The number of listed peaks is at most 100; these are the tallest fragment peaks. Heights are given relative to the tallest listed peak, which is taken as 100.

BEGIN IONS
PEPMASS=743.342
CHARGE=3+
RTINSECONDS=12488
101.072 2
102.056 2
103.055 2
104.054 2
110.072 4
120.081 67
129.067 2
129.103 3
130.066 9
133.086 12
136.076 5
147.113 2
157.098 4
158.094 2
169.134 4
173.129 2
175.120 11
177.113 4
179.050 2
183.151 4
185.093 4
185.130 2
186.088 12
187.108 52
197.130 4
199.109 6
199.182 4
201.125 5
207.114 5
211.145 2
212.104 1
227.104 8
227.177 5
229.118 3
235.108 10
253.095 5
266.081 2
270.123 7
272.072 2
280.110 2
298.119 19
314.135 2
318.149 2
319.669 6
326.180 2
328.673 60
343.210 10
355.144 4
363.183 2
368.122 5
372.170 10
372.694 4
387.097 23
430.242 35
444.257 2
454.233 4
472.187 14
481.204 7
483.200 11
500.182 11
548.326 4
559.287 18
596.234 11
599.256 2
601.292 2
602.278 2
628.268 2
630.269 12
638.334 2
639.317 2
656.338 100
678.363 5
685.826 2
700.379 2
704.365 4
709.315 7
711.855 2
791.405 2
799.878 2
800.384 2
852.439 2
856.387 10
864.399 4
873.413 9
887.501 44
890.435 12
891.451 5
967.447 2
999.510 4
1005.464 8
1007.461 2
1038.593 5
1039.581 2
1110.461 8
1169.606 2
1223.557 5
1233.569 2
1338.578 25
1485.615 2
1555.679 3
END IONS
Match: (pyro)-QWGQFIDHDLDFSPESPAR
Confidence: almost certain
Alternative assignments: n/a
Modified residues: cyclisation to pyroglutamate on the N-terminus
Bonds covered: 14 of 18
From protein: Eosinophil peroxidase (EPX, P11678)
Protein's organism: Homo sapiens
Measured neutral mass: 2227.004 Da
Fragment ions: imm Q = 101.072, imm E = 102.056, imm H = 110.072, imm F = 120.081, SP-CO internal = 157.098, y1-NH3 = 158.094, y1 = 175.120, SP internal = 185.093, GQ internal = 186.088, PE-CO internal = 199.109, ID-CO internal = 201.125, y4-NH3++ = 207.114, PE internal = 227.104, ID internal = 229.118, FS internal = 235.108, DH internal = 253.095, a2 = 270.123, b2-H2O = 280.110, b2 = 298.119, SPE internal = 314.135, y6-H2O++ = 319.669, y3-NH3 = 326.180, y6++ = 328.673, y3 = 343.210, b3 = 355.144, y7-H2O++ = 363.183, DHD internal = 368.122, WGQ internal = 372.170, y4 = 430.242, IDHD internal = 481.204, b4 = 483.200, y5 = 559.287, b5 = 630.269, y6-NH3 = 639.317, y6 = 656.338, y12++ = 685.826, y14++ = 799.878, y14++ iso1 = 800.384, y15-H2O++ = 864.399, y15++ = 873.413, y8 = 890.435, y9 = 1005.464, b9 = 1110.461, b10 = 1223.557, y11 = 1233.569, b11 = 1338.578

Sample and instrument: Derived from Homo sapiens. Conditions of this sample: material: colorectal tissue, microdissected cells (FFPE); clinical group: normal mucosa. The data were collected using HCD fragmentation.